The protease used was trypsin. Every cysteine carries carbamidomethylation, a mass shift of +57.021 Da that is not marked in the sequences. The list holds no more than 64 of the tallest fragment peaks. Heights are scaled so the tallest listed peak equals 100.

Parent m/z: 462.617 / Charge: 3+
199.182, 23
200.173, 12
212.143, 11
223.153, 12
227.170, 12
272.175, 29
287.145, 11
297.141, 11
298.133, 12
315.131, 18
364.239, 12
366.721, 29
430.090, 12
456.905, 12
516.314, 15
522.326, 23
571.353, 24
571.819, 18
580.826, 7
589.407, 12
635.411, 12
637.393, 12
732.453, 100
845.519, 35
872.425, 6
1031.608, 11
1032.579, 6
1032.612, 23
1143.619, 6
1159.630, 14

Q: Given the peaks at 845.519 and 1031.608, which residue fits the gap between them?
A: The gap equals 186.089 and corresponds to tryptophan (W), which has a residue mass of 186.079.

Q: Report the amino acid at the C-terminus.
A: Arginine, symbol R.

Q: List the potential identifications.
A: LIQWLPLHLPR [99%]

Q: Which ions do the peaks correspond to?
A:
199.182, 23 a2
200.173, 12 unknown
212.143, 11 unknown
223.153, 12 unknown
227.170, 12 unknown
272.175, 29 y2
287.145, 11 unknown
297.141, 11 unknown
298.133, 12 unknown
315.131, 18 unknown
364.239, 12 int(LHL)
366.721, 29 unknown
430.090, 12 unknown
456.905, 12 unknown
516.314, 15 y8++
522.326, 23 unknown
571.353, 24 unknown
571.819, 18 y9-NH3++
580.826, 7 unknown
589.407, 12 unknown
635.411, 12 y5
637.393, 12 unknown
732.453, 100 y6
845.519, 35 y7
872.425, 6 unknown
1031.608, 11 y8
1032.579, 6 unknown
1032.612, 23 unknown
1143.619, 6 unknown
1159.630, 14 unknown

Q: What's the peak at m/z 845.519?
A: m/z 845.519 is due to y7, that is, the last 7 residues (LPLHLPR), charge 1+.